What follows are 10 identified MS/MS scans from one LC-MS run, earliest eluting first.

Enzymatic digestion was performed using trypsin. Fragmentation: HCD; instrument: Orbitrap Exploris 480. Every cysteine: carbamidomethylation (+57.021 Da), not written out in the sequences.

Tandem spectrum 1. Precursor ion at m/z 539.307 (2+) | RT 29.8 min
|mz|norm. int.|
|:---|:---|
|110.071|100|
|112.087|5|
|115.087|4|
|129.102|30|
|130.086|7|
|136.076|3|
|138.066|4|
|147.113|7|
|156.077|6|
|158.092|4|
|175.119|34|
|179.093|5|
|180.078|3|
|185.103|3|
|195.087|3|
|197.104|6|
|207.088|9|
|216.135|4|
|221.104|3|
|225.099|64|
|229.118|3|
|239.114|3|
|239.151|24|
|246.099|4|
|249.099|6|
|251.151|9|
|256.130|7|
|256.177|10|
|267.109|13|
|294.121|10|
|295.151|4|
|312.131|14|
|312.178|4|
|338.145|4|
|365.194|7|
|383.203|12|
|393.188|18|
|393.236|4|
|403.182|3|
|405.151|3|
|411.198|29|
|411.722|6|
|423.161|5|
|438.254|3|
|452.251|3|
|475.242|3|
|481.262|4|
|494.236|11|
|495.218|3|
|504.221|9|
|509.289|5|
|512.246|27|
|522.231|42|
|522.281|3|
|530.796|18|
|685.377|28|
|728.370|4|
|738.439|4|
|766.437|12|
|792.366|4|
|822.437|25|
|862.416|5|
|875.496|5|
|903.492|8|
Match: VRHPLYHR
Certainty: high
Share of listed intensity explained: 42%; Bonds covered: 5 of 7
Ion assignments: 110.071 [imm H]; 112.087 [imm R-NH3]; 136.076 [imm Y]; 158.092 [y1-NH3]; 175.119 [y1]; 239.151 [b2-NH3]; 256.177 [b2]; 295.151 [y2-NH3]; 312.178 [y2]; 393.236 [b3]; 411.722 [y6²⁺]; 452.251 [b7²⁺]; 475.242 [y3]; 481.262 [y7-NH3²⁺]; 530.796 [parent-NH3²⁺]; 685.377 [y5]; 738.439 [a6]; 766.437 [b6]; 822.437 [y6]; 875.496 [a7]; 903.492 [b7]

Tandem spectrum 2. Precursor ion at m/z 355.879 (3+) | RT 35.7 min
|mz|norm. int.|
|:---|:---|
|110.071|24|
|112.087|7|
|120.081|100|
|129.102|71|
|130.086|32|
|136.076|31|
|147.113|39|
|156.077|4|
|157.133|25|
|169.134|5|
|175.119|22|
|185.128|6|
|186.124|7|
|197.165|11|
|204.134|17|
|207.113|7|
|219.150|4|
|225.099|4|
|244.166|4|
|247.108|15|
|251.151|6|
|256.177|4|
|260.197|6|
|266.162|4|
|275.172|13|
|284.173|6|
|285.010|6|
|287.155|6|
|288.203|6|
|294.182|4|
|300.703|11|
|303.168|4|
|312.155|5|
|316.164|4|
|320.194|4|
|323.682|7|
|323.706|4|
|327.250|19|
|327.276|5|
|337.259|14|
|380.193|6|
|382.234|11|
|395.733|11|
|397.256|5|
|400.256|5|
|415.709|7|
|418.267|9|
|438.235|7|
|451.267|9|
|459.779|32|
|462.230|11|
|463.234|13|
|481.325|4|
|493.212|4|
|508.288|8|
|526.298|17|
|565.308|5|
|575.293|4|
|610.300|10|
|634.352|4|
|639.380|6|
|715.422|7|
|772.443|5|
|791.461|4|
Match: FKRPVYAGK
Certainty: high
Share of listed intensity explained: 50%; Bonds covered: 7 of 8
Ion assignments: 112.087 [imm R-NH3]; 120.081 [imm F]; 129.102 [y1-H2O]; 130.086 [y1-NH3]; 136.076 [imm Y]; 147.113 [y1]; 186.124 [y2-H2O]; 204.134 [y2]; 275.172 [y3]; 395.733 [y7²⁺]; 438.235 [y4]; 451.267 [y8-NH3²⁺]; 459.779 [y8²⁺]; 481.325 [int. KRPV]; 634.352 [y6]; 791.461 [b6]

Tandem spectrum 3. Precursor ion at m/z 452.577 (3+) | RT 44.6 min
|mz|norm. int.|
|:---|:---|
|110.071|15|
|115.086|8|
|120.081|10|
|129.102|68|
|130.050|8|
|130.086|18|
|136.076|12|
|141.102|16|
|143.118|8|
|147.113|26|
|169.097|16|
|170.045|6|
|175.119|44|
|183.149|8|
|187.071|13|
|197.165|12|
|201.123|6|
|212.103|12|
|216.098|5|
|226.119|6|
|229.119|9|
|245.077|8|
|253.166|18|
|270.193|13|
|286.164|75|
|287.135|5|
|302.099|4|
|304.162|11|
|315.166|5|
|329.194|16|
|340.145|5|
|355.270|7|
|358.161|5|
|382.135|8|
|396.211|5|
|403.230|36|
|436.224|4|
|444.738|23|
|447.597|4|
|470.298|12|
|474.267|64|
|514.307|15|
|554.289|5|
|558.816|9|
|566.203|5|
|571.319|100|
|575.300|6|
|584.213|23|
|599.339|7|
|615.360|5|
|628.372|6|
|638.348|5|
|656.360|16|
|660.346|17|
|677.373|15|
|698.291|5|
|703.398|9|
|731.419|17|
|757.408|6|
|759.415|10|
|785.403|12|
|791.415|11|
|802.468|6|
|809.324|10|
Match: KILDEGEPAVER
Certainty: high
Share of listed intensity explained: 49%; Bonds covered: 9 of 11
Ion assignments: 141.102 [int. PA-CO]; 169.097 [int. PA]; 175.119 [y1]; 187.071 [int. EG]; 201.123 [int. LD-CO]; 229.119 [int. LD]; 245.077 [int. DE]; 286.164 [y5²⁺]; 287.135 [y2-NH3]; 302.099 [int. DEG]; 304.162 [y2]; 355.270 [b3]; 358.161 [int. LDE]; 403.230 [y3]; 470.298 [b4]; 474.267 [y4]; 554.289 [y5-NH3]; 571.319 [y5]; 599.339 [b5]; 638.348 [b6-H2O]; 656.360 [b6]; 757.408 [a7]; 785.403 [b7]

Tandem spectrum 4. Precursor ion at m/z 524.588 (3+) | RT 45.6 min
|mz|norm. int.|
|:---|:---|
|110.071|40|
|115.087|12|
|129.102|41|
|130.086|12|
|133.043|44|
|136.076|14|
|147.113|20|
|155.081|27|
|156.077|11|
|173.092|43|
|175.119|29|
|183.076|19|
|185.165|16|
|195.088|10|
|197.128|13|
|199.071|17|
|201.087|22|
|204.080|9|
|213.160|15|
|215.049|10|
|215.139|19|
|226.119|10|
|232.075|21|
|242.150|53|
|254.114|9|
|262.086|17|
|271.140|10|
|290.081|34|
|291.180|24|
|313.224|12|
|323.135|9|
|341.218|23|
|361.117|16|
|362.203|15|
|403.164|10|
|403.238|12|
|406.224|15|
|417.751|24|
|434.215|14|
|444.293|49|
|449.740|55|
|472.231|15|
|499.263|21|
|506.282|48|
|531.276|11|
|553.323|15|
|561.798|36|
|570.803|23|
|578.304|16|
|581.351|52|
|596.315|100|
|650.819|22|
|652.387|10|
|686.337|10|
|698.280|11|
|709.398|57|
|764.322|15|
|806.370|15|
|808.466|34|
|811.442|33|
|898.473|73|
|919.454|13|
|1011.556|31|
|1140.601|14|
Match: EAACELSTEHGVIR
Certainty: high
Share of listed intensity explained: 55%; Bonds covered: 9 of 13
Ion assignments: 110.071 [imm H]; 133.043 [imm C(cam)]; 173.092 [a2]; 175.119 [y1]; 183.076 [b2-H2O]; 185.165 [int. VI-CO]; 195.088 [int. HG]; 201.087 [b2]; 204.080 [int. AC-CO]; 213.160 [int. VI]; 232.075 [int. AC]; 254.114 [b3-H2O]; 262.086 [int. CE-CO]; 290.081 [int. CE]; 291.180 [y5²⁺]; 361.117 [int. ACE]; 403.164 [int. CEL]; 406.224 [y7²⁺]; 434.215 [y11³⁺]; 444.293 [y4]; 449.740 [y8²⁺]; 506.282 [y9²⁺]; 561.798 [y10-H2O²⁺]; 570.803 [y10²⁺]; 581.351 [y5]; 650.819 [y11²⁺]; 686.337 [y12²⁺]; 811.442 [y7]; 898.473 [y8]; 1011.556 [y9]; 1140.601 [y10]
Probable second peptide in the scan: GALVLPHGTGK [z=2] - 147.113 [y1]; 242.150 [b3]; 341.218 [b4]; 362.203 [y4]; 499.263 [y5]; 596.315 [y6]; 709.398 [y7]; 808.466 [y8]

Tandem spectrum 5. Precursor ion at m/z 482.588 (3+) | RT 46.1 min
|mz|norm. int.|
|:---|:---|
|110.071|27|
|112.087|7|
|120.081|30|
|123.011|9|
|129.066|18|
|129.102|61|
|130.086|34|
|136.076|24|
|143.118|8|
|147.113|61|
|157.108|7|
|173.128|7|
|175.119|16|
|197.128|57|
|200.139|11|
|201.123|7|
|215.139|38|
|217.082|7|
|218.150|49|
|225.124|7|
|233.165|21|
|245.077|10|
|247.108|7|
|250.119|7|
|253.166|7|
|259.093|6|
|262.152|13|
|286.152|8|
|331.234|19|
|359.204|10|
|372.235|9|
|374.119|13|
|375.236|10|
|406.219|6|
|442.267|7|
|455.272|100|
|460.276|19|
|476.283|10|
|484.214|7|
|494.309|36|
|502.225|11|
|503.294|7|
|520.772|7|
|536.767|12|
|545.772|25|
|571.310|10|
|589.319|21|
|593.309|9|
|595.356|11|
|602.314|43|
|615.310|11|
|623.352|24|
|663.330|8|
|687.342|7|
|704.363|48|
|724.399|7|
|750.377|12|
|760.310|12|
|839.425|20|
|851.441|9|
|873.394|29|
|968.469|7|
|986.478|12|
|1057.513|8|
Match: EILRETDEEIAK
Certainty: high
Share of listed intensity explained: 51%; Bonds covered: 7 of 11
Ion assignments: 112.087 [imm R-NH3]; 129.102 [y1-H2O]; 130.086 [y1-NH3]; 147.113 [y1]; 200.139 [y2-H2O]; 201.123 [y2-NH3]; 215.139 [a2]; 217.082 [int. TD]; 218.150 [y2]; 225.124 [b2-H2O]; 245.077 [int. DE]; 259.093 [int. EE]; 286.152 [int. RE]; 331.234 [y3]; 374.119 [int. DEE]; 442.267 [y4-H2O]; 460.276 [y4]; 494.309 [b4-H2O]; 502.225 [int. RETD]; 536.767 [y9-H2O²⁺]; 545.772 [y9²⁺]; 571.310 [y5-H2O]; 589.319 [y5]; 593.309 [y10-H2O²⁺]; 602.314 [y10²⁺]; 623.352 [b5-H2O]; 724.399 [b6-H2O]; 839.425 [b7-H2O]; 968.469 [b8-H2O]; 986.478 [b8]

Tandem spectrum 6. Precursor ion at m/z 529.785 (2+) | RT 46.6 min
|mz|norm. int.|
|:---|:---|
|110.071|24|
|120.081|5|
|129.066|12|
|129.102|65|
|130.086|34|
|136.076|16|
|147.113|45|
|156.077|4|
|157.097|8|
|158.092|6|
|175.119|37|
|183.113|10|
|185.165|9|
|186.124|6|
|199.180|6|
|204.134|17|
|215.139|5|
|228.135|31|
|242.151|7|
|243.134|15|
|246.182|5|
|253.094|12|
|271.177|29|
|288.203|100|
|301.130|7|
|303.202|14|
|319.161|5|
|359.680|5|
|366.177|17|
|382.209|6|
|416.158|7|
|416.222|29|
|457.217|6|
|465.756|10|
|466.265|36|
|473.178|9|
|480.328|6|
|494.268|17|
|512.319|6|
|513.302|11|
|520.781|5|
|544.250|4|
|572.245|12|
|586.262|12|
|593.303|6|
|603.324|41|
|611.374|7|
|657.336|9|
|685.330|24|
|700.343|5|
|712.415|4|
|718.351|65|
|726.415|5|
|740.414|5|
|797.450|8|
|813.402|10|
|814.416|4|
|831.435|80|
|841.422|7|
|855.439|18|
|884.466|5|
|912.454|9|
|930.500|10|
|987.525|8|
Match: AGVLDHYGVK
Certainty: high
Share of listed intensity explained: 61%; Bonds covered: 9 of 9
Ion assignments: 110.071 [imm H]; 129.066 [b2]; 129.102 [y1-H2O]; 130.086 [y1-NH3]; 136.076 [imm Y]; 147.113 [y1]; 157.097 [int. GV]; 228.135 [b3]; 246.182 [y2]; 253.094 [int. DH]; 301.130 [int. HY]; 303.202 [y3]; 359.680 [y6²⁺]; 366.177 [int. LDH]; 416.158 [int. DHY]; 416.222 [y7²⁺]; 457.217 [int. HYGV]; 465.756 [y8²⁺]; 466.265 [y4]; 473.178 [int. DHYG]; 494.268 [y9²⁺]; 520.781 [parent-H2O²⁺]; 593.303 [b6]; 603.324 [y5]; 700.343 [y6-H2O]; 718.351 [y6]; 814.416 [y7-NH3]; 831.435 [y7]; 884.466 [a9]; 912.454 [b9]; 930.500 [y8]; 987.525 [y9]

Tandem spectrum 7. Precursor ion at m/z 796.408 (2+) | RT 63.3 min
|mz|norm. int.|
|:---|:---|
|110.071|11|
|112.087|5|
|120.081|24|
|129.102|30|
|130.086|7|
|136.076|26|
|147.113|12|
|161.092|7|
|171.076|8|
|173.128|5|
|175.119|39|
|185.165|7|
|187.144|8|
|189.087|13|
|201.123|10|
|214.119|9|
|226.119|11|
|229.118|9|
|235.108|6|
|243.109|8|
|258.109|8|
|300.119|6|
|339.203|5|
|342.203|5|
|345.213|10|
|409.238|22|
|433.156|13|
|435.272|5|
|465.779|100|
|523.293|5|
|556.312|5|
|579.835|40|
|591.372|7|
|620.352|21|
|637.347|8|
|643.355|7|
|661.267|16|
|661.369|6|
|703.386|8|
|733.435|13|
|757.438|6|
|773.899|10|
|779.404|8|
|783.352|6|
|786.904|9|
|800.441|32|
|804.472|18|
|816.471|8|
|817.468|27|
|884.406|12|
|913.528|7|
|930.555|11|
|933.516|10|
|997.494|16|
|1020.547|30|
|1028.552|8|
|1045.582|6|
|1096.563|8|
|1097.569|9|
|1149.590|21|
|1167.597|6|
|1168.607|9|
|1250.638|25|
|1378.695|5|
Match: VNQTESEALGQLFR
Certainty: high
Share of listed intensity explained: 26%; Bonds covered: 10 of 13
Ion assignments: 112.087 [imm R-NH3]; 120.081 [imm F]; 175.119 [y1]; 214.119 [b2]; 435.272 [y3]; 620.352 [y5]; 733.435 [y6]; 804.472 [y7]; 933.516 [y8]; 1020.547 [y9]; 1149.590 [y10]; 1250.638 [y11]; 1378.695 [y12]

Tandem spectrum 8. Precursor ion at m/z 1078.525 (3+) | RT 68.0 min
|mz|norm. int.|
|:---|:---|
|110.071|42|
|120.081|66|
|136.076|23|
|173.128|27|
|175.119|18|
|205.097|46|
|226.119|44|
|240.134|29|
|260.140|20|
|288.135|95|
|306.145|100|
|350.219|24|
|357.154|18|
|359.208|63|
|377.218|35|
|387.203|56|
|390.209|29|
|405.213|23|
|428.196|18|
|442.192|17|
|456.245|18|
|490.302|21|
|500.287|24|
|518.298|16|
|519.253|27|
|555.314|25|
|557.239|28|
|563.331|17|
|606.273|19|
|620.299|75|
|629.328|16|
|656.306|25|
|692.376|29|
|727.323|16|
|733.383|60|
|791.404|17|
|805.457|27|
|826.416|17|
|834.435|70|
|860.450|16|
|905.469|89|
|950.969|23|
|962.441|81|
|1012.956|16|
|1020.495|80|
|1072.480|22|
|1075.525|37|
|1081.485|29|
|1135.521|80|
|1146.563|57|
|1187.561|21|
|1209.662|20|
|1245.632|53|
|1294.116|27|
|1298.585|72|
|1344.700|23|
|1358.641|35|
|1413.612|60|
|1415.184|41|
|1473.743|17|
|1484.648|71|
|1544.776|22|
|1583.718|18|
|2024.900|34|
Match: FGTVLENVVLHPDTQVADYDDATLTENTR
Certainty: high
Share of listed intensity explained: 68%; Bonds covered: 21 of 28
Ion assignments: 110.071 [imm H]; 120.081 [imm F]; 136.076 [imm Y]; 175.119 [y1]; 205.097 [b2]; 288.135 [b3-H2O]; 306.145 [b3]; 350.219 [int. VLH]; 377.218 [a4]; 387.203 [b4-H2O]; 390.209 [y3]; 405.213 [b4]; 442.192 [int. PDTQ]; 456.245 [int. VLEN]; 490.302 [a5]; 500.287 [b5-H2O]; 518.298 [b5]; 519.253 [y4]; 620.299 [y5]; 629.328 [b6-H2O]; 733.383 [y6]; 834.435 [y7]; 860.450 [b8]; 905.469 [y8]; 1012.956 [y18²⁺]; 1020.495 [y9]; 1072.480 [y19-H2O²⁺]; 1081.485 [y19²⁺]; 1135.521 [y10]; 1187.561 [y21²⁺]; 1209.662 [b11]; 1294.116 [y23²⁺]; 1298.585 [y11]; 1358.641 [y24²⁺]; 1413.612 [y12]; 1415.184 [y25²⁺]; 1484.648 [y13]; 1583.718 [y14]; 2024.900 [y18]
Probable second peptide in the scan: EQPQMAEVVAIGADITNDEK [z=2] - 606.273 [y5]; 962.441 [y9]; 1075.525 [y10]; 1146.563 [y11]; 1245.632 [y12]; 1344.700 [y13]; 1473.743 [y14]; 1544.776 [y15]

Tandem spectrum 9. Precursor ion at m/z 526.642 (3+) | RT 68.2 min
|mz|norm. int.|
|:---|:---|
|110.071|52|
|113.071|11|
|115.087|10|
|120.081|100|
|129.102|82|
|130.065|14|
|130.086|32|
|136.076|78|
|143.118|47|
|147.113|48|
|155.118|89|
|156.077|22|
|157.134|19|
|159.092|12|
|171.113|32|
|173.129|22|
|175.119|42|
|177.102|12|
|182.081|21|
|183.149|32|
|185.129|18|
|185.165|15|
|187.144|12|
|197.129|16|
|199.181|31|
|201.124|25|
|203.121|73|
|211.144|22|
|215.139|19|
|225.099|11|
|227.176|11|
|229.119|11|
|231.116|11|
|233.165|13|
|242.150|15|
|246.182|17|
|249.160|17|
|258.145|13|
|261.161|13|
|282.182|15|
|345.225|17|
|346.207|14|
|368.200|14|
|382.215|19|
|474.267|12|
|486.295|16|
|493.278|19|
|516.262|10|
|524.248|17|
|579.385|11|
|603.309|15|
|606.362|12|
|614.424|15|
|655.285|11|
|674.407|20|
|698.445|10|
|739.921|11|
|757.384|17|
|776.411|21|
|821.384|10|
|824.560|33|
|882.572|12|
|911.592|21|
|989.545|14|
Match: VMGIEHSPILAALVK
Certainty: high
Share of listed intensity explained: 28%; Bonds covered: 7 of 14
Ion assignments: 110.071 [imm H]; 129.102 [y1-H2O]; 130.086 [y1-NH3]; 147.113 [y1]; 203.121 [a2]; 231.116 [b2]; 246.182 [y2]; 579.385 [int. PILAAL]; 614.424 [y6]; 674.407 [y13²⁺]; 739.921 [y14²⁺]; 824.560 [y8]; 911.592 [y9]

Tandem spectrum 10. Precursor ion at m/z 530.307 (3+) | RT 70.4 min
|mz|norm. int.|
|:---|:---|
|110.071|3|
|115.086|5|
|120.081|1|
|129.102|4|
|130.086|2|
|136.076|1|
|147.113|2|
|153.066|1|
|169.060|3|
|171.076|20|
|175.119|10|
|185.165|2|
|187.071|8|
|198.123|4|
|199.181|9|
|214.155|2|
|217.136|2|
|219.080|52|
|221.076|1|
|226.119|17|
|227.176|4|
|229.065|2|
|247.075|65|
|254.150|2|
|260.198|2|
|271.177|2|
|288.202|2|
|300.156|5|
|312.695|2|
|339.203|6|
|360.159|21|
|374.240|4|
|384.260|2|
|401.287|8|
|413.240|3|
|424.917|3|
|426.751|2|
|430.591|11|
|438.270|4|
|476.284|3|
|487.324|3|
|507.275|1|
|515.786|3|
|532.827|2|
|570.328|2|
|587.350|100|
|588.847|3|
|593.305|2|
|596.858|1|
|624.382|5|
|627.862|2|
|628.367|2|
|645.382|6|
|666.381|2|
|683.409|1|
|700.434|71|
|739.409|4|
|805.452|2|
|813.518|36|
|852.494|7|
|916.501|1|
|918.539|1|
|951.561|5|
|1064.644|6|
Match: EGLPQLVIDHLNLK
Certainty: fairly high
Share of listed intensity explained: 16%; Bonds covered: 12 of 13
Ion assignments: 110.071 [imm H]; 129.102 [y1-H2O]; 130.086 [y1-NH3]; 147.113 [y1]; 169.060 [b2-H2O]; 187.071 [b2]; 260.198 [y2]; 300.156 [b3]; 312.695 [y5²⁺]; 374.240 [y3]; 426.751 [y7²⁺]; 430.591 [y11³⁺]; 476.284 [y8²⁺]; 487.324 [y4]; 532.827 [y9²⁺]; 596.858 [y10²⁺]; 624.382 [y5]; 645.382 [y11²⁺]; 739.409 [y6]; 852.494 [y7]; 951.561 [y8]; 1064.644 [y9]